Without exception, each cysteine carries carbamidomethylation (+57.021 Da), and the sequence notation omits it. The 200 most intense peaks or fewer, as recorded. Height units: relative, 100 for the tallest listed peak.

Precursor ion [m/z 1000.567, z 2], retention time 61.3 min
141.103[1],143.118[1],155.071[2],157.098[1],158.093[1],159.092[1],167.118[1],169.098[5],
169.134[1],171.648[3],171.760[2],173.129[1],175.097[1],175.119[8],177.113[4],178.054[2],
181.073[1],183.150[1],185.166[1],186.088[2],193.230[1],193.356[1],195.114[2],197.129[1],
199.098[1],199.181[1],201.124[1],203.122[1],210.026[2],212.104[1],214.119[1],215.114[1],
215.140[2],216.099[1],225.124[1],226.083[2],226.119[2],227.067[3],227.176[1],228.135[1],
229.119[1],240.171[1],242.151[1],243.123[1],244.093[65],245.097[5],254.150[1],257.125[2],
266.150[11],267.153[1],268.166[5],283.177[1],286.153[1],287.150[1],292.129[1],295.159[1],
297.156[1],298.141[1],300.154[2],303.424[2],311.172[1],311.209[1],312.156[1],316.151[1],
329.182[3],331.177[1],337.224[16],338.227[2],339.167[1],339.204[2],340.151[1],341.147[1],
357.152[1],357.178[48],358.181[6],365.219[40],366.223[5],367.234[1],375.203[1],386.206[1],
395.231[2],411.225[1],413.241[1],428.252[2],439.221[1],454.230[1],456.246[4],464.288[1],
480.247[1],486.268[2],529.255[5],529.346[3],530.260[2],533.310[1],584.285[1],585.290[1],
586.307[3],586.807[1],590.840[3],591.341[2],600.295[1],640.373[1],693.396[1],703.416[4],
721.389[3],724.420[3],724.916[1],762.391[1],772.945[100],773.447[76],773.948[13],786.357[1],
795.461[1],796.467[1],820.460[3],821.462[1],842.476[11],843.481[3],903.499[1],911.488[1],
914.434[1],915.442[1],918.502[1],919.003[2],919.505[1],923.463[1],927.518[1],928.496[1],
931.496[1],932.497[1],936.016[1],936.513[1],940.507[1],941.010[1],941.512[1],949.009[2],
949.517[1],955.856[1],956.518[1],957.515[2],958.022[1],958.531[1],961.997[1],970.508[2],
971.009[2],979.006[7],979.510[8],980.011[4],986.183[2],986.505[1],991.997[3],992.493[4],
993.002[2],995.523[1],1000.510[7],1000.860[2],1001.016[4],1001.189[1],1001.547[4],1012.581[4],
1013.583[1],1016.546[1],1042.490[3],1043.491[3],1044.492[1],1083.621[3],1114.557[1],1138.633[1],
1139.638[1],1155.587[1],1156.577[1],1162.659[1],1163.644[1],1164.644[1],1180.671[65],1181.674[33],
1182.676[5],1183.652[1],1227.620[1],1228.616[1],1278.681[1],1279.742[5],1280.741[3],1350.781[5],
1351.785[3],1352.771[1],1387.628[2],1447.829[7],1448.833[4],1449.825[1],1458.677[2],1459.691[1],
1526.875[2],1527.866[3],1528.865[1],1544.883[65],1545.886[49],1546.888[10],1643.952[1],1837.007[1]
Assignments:
175.119  y1
529.346  y4
842.476  y7
1012.581  y9
1083.621  y10
1180.671  y11
590.840  y11++
1279.742  y12
640.373  y12++
1350.781  y13
1447.829  y14
724.420  y14++
1544.883  y15
772.945  y15++
1643.952  y16
244.093  b2
357.178  b3
456.246  b4
721.389  b7
820.460  b8
158.093  y1-NH3
286.153  y2-NH3
533.310  y10-H2O++
1162.659  y11-H2O
1163.644  y11-NH3
1526.875  y15-H2O
1527.866  y15-NH3
226.083  b2-H2O
227.067  b2-NH3
339.167  b3-H2O
340.151  b3-NH3
439.221  b4-NH3
216.099  a2
329.182  a3
428.252  a4
693.396  a7
141.103  PA-CO internal
167.118  PP-CO internal
169.098  PA internal
169.134  VP-CO internal
195.114  PP internal
197.129  VP internal
199.181  LL-CO internal
226.119  PAG internal
227.176  LL internal
242.151  QL internal
266.150  PPA internal
268.166  PAV internal
339.204  AVPA internal
365.219  VPPA internal
245.097  b2 13C
267.153  PPA internal 13C
358.181  b3 13C
366.223  VPPA internal 13C
591.341  y11++ 13C
724.916  y14++ 13C
773.447  y15++ 13C
773.948  y15++ 13C2
821.462  b8 13C
843.481  y7 13C
1013.583  y9 13C
1164.644  y11-NH3 13C
1181.674  y11 13C
1182.676  y11 13C2
1280.741  y12 13C
1351.785  y13 13C
1448.833  y14 13C
1449.825  y14 13C2
1528.865  y15-NH3 13C
1545.886  y15 13C
1546.888  y15 13C2
Top candidate: DQLVPPAVPAGLPSELLQR
Match confidence: firm
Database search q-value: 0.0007
Protein match: Outer membrane protein OprM (oprM, A0A0S4KS28)
Residues: 260-278
Residues the ladder does not order: D1-Q2, G11-L12, P13-E15, L16-Q18

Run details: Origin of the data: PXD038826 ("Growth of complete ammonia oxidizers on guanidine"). Sample organism: Candidatus Nitrospira inopinata. Digestion was done with trypsin. Instrument: Q Exactive HF; fragmentation: HCD.